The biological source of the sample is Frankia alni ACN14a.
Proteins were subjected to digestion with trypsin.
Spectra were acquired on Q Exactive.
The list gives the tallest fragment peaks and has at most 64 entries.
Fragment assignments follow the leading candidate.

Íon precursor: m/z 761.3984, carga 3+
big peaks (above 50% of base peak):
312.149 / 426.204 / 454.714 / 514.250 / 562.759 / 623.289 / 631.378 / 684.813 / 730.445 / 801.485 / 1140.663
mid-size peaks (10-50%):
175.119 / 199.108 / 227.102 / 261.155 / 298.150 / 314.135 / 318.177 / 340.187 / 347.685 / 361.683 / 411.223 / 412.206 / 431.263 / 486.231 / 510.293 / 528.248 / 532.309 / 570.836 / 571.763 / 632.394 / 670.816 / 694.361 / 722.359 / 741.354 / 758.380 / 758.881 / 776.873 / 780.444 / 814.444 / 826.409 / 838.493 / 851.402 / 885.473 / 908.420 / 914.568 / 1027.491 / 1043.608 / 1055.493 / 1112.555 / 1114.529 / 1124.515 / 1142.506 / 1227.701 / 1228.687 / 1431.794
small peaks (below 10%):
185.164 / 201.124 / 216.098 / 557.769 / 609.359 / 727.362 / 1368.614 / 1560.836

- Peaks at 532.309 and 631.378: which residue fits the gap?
  Observed difference: 99.069. Matching residue: valine (V). Residue mass: 99.068.

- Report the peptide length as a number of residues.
  22 residues.

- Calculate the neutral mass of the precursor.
  With 1.00728 as the proton mass, (m/z − 1.00728) × 3 = 2281.173 Da.

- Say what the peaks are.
  y3 +GGK 261.155, y4 +G 318.177, y5 +I 431.263, y6 +T 532.309, y7 +V 631.378, y8 +V 730.445, y9 +A 801.485, y10 +L 914.568, y11 +E 1043.608, y12 +P 1140.663, y12^2+ 570.836, y13 +S 1227.701, y15 +GF 1431.794, y16 +E 1560.836, b4 486.231, b5 +H 623.289, b5^2+ 312.149, b6 +V 722.359, b6^2+ 361.683, b7 +E 851.402, b7^2+ 426.204, b8 +G 908.420, b8^2+ 454.714, b9 +F 1055.493, b9^2+ 528.248, b10^2+ +S 571.763, b12 +PE 1368.614, b12^2+ 684.813, b13^2+ +L 741.354, b14^2+ +A 776.873, b15^2+ +V 826.409, b10-H2O 1124.515, b10-H2O^2+ 562.759, a6 694.361, a9 1027.491, int. PE-CO 199.108, int. VT 201.124, int. PE 227.102, int. SPE 314.135, int. PEL 340.187, int. PELA 411.223, int. PELAV 510.293, int. PELAVV 609.359

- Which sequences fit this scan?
  REAEHVEGFSPELAVVTIGGGK, probability 0.99

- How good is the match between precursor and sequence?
  Compared with the calculated m/z (761.3974), the error amounts to +1.4 ppm.